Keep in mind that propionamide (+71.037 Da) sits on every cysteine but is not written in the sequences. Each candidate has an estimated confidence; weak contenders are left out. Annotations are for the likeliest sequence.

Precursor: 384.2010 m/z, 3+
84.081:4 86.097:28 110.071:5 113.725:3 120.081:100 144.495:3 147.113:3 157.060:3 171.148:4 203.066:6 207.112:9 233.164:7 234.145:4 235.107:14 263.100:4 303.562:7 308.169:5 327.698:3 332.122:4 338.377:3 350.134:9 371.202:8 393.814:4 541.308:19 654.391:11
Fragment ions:
m/z 84.081: K-NH3 immonium
m/z 86.097: L/I immonium
m/z 110.071: H immonium
m/z 120.081: F immonium
m/z 147.113: y1
m/z 203.066: internal-SD
m/z 207.112: a2
m/z 234.145: y2
m/z 235.107: b2
m/z 263.100: internal-DF
m/z 308.169: internal-GLH
m/z 327.698: y6^2
m/z 332.122: b3-H2O
m/z 350.134: b3
m/z 371.202: y3
m/z 541.308: y5
m/z 654.391: y6
Likeliest peptide: FSDFLGLHSK
Confidence: near certain
Chemical formula: C54H79N13O15; Precursor mass error: -0.6 ppm; Intensity explained: 88%; Bonds covered: 7 of 9; Protein match: Sorting nexin-2 (SNX2, Q2TBW7); Neutral mass: 1149.581 Da; Residues whose order the peaks leave open: F1-S2, G6-L7

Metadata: The sample originates from Bos taurus. Sample conditions: strain: German Holstein; material: kidney cortex and medulla; medium: total mixed ration, 15% crude protein. Proteins were subjected to digestion with trypsin. Data were collected on Q Exactive HF.